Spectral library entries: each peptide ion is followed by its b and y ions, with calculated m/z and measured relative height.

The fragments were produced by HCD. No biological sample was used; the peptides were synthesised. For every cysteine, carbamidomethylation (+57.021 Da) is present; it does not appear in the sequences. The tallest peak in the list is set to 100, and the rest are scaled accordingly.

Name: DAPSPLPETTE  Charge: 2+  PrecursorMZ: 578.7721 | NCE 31
  [148.06, 41] (y1)
  [187.07, 14] (b2)
  [249.11, 49] (y2)
  [284.12, 14] (b3)
  [350.16, 16] (y3)
  [371.16, 8] (b4)
  [468.21, 10] (b5)
  [576.25, 100] (y5)
  [581.29, 18] (b6)
  [786.39, 11] (y7)
  [807.39, 7] (b8)
  [908.44, 5] (b9)
  [970.47, 8] (y9)

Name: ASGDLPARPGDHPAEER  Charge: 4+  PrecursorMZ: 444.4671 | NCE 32
  [159.08, 11] (b2)
  [175.12, 11] (y1)
  [301.15, 31] (y5²⁺)
  [304.16, 15] (y2)
  [369.68, 3] (y6²⁺)
  [412.20, 2] (y11³⁺)
  [427.19, 1] (y7²⁺)
  [433.20, 7] (y3)
  [444.55, 25] (y12³⁺)
  [482.25, 10] (y13³⁺)
  [504.24, 18] (y4)
  [520.59, 2] (y14³⁺)
  [539.60, 6] (y15³⁺)
  [568.61, 4] (y16³⁺)
  [582.28, 2] (y10²⁺)
  [601.29, 42] (y5)
  [617.80, 8] (y11²⁺)
  [636.31, 2] (b13²⁺)
  [666.33, 100] (y12²⁺)
  [722.87, 10] (y13²⁺)
  [738.35, 16] (y6)
  [780.38, 4] (y14²⁺)
  [808.89, 2] (y15²⁺)
  [1007.45, 4] (y9)

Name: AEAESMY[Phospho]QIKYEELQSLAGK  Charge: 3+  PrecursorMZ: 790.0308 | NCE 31
  [147.11, 8] (y1)
  [201.09, 100] (b2)
  [204.13, 16] (y2)
  [272.12, 26] (b3)
  [275.17, 24] (y3)
  [475.29, 21] (y5)
  [603.35, 6] (y6)
  [633.34, 13] (y11²⁺)
  [716.43, 15] (y7)
  [845.47, 15] (y8)
  [875.43, 36] (y14²⁺)
  [940.95, 24] (y15²⁺)
  [974.52, 18] (y9)
  [984.46, 98] (y16²⁺)
  [1048.98, 28] (y17²⁺)
  [1084.50, 80] (y18²⁺)
  [1137.58, 37] (y10)
  [1265.67, 17] (y11)
  [1378.76, 4] (y12)

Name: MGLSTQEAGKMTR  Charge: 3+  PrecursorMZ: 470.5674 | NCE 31
  [175.12, 27] (y1)
  [189.07, 28] (b2)
  [276.17, 7] (y2)
  [302.15, 6] (b3)
  [332.18, 5] (y6²⁺)
  [396.71, 2] (y7²⁺)
  [407.21, 14] (y3)
  [460.73, 11] (y8²⁺)
  [502.25, 6] (b10²⁺)
  [511.26, 38] (y9²⁺)
  [535.30, 6] (y4)
  [554.77, 90] (y10²⁺)
  [592.32, 35] (y5)
  [611.32, 25] (y11²⁺)
  [639.83, 100] (y12²⁺)
  [663.36, 38] (y6)
  [792.40, 40] (y7)
  [920.46, 22] (y8)
  [1021.51, 7] (y9)
  [1108.54, 10] (y10)